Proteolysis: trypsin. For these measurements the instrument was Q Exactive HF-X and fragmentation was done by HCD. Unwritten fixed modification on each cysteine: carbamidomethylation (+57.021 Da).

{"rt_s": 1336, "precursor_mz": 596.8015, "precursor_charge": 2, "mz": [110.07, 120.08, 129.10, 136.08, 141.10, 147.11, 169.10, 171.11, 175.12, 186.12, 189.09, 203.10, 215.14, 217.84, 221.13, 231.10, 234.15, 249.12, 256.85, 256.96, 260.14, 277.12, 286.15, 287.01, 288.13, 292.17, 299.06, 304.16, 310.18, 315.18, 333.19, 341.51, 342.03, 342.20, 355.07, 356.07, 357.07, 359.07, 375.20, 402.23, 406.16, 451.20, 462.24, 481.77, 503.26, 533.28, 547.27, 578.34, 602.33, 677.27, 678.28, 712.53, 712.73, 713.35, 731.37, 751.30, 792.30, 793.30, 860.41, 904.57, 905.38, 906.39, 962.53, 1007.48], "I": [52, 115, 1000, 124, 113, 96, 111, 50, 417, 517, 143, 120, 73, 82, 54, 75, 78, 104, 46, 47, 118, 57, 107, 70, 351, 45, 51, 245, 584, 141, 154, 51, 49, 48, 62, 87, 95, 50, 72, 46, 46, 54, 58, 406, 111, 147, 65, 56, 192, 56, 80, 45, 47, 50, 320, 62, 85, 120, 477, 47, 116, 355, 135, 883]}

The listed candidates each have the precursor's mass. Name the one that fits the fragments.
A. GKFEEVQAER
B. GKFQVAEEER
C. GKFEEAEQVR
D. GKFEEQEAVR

Option A.

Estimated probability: 99%
Assigned peaks:
1007.48  y8
186.12  b2
860.41  y7
175.12  y1
731.37  y6
304.16  y2
602.33  y5
333.19  b3
315.18  b3-H2O
120.08  immonium F
169.10  b2-NH3
503.26  y4
286.15  y2-H2O
249.12  internal FE-CO
375.20  y3
462.24  b4
277.12  internal FE
713.35  y6-H2O
406.16  internal FEE